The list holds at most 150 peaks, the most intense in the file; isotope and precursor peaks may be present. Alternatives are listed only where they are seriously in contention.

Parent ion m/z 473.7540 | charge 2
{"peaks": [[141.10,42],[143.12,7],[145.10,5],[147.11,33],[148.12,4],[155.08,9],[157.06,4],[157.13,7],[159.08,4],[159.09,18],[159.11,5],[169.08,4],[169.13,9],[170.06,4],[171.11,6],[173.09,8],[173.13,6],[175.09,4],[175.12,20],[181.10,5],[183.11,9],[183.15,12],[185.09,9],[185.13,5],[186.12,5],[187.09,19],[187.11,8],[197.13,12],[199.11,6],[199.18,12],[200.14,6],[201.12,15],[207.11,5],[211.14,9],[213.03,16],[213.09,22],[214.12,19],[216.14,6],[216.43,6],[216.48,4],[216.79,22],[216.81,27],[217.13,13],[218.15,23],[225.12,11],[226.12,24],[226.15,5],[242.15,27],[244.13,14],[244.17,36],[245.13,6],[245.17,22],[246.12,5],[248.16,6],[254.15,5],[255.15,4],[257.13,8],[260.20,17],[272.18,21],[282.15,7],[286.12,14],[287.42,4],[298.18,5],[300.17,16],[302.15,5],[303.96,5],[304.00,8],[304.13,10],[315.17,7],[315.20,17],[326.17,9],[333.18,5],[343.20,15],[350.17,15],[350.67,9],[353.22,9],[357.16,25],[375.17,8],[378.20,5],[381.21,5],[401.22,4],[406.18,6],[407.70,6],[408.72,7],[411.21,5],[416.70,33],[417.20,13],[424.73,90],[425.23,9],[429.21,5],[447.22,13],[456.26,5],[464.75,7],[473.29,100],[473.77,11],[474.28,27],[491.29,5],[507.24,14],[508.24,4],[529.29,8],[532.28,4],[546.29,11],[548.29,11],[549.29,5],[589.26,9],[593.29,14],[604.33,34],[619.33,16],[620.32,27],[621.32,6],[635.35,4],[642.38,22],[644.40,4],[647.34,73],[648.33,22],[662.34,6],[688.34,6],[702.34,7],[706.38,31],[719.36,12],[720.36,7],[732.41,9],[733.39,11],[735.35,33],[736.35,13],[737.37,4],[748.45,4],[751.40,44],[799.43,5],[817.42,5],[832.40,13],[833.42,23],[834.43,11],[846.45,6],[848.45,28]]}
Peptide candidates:
* LWTVNDAK, probability 0.99
Elemental formula: C43H67N11O13
Intensity explained: 16%
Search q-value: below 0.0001
Precursor neutral mass: 945.493 Da
Stretches of unproven order: none
Labelled peaks:
147.11: y1
148.12: y1 M+1
159.09: immonium W
200.14: y2-H2O
201.12: y2-NH3
218.15: y2
272.18: a2
300.17: b2
315.17: y3-H2O
333.18: y3
401.22: b3
429.21: y4-H2O
447.22: y4
464.75: parent-H2O++
546.29: y5
647.34: y6
833.42: y7
Likely co-fragmented peptide: VNLAMNVGK (2+, m/z 473.26): b2 214.12, y5 548.29, y6 619.33, y7 732.41, y8 846.45

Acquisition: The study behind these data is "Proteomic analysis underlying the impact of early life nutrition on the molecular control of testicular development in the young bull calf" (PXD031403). Sample organism: Bos taurus. Sample details: material: testes parenchyma. Digestion was done with trypsin. Measured on Q Exactive (HCD).